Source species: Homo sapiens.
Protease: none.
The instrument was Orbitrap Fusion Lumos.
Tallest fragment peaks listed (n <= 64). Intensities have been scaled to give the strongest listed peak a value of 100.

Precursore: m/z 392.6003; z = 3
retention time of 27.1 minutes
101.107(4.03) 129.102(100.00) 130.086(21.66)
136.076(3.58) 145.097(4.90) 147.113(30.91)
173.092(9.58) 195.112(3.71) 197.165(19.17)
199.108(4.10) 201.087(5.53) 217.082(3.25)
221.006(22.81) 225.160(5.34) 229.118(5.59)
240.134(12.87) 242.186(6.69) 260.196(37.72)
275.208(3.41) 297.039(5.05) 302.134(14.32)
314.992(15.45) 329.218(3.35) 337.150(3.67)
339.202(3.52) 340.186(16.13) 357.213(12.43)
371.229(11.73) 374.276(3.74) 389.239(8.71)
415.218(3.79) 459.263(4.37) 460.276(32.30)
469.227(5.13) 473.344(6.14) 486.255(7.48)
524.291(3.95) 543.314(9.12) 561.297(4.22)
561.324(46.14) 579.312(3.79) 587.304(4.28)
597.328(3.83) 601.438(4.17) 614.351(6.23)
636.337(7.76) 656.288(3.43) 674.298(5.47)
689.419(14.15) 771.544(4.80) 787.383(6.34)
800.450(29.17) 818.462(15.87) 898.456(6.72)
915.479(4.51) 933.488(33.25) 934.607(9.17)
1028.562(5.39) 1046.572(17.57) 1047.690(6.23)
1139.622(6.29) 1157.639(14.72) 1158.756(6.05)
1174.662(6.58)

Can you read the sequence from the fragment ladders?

Precursor (3+) at m/z 392.6003: neutral mass 1174.779 Da.

The y series goes from the C-terminus, and its starting value is water plus a proton (19.018):
y1 147.113: +128.095 = K
y2 275.208: +128.095 = K
y3 374.276: +99.068 = V
y4 473.344: +99.068 = V
y5 601.438: +128.094 = K
y7 771.544: +170.106 = perhaps A + V, or G + L/I (order unknown)
y8 934.607: +163.063 = Y
y9 1047.690: +113.083 = L/I
Last y ion to MH+: 128.10 = K

So far the sequence reads KLY[170.106 Da]KVVKK, with masses in place of the unread parts. Any L could be I.

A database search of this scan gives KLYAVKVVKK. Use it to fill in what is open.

AV accounts for the 170.106 gap (calc. 170.106).
Whole peptide: calculated 1174.780 Da, measured 1174.779.

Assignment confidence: 0.99
Labelled peaks: 129.102 [y1-H2O+]; 147.113 [y1+]; 130.086 [y1-NH3+]; 934.607 [y8+]; 242.186 [b2+]; 1047.690 [y9+]; 473.344 [y4+]; 225.160 [b2-NH3+]; 771.544 [y7+]; 459.263 [b4-NH3+]; 601.438 [y5+]; 101.107 [a1+]; 374.276 [y3+]; 136.076 [immonium Y]; 275.208 [y2+]
Another precursor seems to contribute: KIDEKTAELK/3 at m/z 392.23, with 260.196 [y2+]; 357.213 [b3+]; 389.239 [y3+]; 460.276 [y4+]; 486.255 [b4+]; 561.324 [y5+]; 614.351 [b5+]; 689.419 [y6+]; 818.462 [y7+]; 915.479 [b8+]; 933.488 [y8+]; 1028.562 [b9+]; 1046.572 [y9+]